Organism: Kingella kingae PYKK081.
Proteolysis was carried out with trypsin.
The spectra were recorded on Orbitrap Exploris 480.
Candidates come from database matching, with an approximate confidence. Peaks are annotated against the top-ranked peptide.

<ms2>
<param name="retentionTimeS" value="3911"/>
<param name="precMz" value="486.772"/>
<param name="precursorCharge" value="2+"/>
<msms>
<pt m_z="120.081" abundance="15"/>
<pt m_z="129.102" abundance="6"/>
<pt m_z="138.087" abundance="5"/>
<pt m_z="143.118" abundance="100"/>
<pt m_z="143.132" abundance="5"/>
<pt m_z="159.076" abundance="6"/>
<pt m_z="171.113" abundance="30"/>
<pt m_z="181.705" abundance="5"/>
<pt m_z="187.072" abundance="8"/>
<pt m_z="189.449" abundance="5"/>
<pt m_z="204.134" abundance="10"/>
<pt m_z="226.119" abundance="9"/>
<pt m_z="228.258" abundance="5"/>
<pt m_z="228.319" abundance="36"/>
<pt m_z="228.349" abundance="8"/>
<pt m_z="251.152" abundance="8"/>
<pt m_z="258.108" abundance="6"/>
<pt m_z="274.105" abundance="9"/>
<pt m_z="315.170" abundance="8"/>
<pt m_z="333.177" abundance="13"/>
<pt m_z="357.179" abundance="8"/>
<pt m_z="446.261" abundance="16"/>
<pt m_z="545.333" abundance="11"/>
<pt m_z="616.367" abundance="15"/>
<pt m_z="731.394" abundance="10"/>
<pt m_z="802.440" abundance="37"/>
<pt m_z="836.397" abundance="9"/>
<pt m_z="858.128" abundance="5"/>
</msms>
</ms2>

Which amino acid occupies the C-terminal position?
Residue: lysine (K).

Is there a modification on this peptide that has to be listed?
The answer is no.

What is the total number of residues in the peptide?
Residues: 10.

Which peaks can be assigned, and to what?
204.134 y2+ +GK
333.177 y3+ +E
446.261 y4+ +L
545.333 y5+ +V
616.367 y6+ +A
731.394 y7+ +D
171.113 b2+ +GI
357.179 b4+ +AD
129.102 y1-H2O+
315.170 y3-H2O+
143.118 a2+
159.076 internal AD-CO
187.072 internal AD
258.108 internal ADA

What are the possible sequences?
GIADAVLEGK, almost certain, 99%

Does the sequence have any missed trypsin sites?
It has none.

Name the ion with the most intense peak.
The peak at m/z 143.118 comes from a2+, that is, the first 2 residues (GI), charge 1+, minus CO.